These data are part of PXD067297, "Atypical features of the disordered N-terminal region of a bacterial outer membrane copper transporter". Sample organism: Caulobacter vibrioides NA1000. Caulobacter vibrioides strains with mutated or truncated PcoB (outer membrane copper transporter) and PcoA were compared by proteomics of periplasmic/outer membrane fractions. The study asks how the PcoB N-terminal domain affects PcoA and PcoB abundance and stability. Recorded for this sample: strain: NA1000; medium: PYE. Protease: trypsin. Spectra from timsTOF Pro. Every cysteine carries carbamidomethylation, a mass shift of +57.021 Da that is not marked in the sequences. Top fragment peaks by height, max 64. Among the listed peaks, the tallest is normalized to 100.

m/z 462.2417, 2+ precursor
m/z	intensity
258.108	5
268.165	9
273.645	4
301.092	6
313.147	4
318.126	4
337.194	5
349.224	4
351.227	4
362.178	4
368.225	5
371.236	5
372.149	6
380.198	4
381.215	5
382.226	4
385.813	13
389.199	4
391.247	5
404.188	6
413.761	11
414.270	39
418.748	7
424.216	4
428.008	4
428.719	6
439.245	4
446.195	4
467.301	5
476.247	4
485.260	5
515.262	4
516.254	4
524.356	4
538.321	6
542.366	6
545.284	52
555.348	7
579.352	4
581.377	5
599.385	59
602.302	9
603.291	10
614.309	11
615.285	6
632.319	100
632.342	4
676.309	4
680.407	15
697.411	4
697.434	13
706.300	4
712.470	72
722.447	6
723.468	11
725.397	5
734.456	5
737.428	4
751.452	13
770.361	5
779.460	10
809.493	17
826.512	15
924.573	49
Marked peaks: 545.284 y4, 632.319 y5 +S, 476.247 b4, 318.126 y2-NH3, 614.309 y5-H2O, 615.285 y5-NH3
Assignment: YKSPLCR
How sure: strong
PTMs: only the fixed ones | Elemental formula: C40H66N12O11S | Calculated monoisotopic mass: 922.4695 Da | Explained intensity: 24% | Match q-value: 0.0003 | Source protein: GntR-family transcriptional regulator (CCNA_01037, A0A0H3C702) | Protein positions: 170-176 | Species: Caulobacter vibrioides